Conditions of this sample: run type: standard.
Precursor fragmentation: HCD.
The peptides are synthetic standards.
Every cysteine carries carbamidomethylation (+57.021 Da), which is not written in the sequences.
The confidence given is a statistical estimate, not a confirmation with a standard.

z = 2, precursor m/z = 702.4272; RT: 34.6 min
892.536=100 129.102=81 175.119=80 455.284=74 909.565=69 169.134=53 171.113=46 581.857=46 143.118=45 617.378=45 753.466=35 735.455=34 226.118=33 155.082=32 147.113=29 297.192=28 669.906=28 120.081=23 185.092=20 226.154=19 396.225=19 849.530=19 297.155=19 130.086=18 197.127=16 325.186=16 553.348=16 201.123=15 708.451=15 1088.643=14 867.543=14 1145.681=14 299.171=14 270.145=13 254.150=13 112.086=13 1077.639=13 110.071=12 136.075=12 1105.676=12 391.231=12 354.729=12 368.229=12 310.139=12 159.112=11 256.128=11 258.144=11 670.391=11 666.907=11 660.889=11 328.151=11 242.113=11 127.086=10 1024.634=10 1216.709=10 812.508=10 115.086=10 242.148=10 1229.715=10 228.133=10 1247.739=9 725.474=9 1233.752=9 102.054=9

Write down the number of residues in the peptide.
14 residues.

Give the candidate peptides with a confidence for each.
AVAGPVPSPLALRR
Estimated confidence: confident, 99%
Other candidates: -

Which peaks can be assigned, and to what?
892.536 y8-NH3+, 175.119 y1+, 455.284 y8++, 909.565 y8+, 169.134 int(PV-CO), 171.113 b2+, 581.857 y11++, 143.118 a2+, 617.378 y12++, 226.118 int(AGP), 155.082 int(GP), 185.092 int(PS), 396.225 b5+, 197.127 int(PV), 325.186 int(VAGP), 553.348 y10++, 708.451 y6-NH3+, 1088.643 y10-NH3+, 1145.681 y11-NH3+, 299.171 b4+, 254.150 int(GPV), 112.086 imm(R-NH3), 1105.676 y10+, 368.229 a5+, 666.907 y13++, 127.086 int(GP-CO), 1216.709 y12-NH3+, 812.508 y7+, 242.148 b3+, 1229.715 b13+, 228.133 int(VAG), 725.474 y6+, 1233.752 y12+

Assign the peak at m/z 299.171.
You are looking at b4+ at m/z 299.171, which corresponds to the first 4 residues (AVAG), charge 1+.

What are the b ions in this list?
b2, b3, b4, b5 and b13.

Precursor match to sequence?
Referenced to the computed m/z of 702.4277, the error is -0.7 ppm.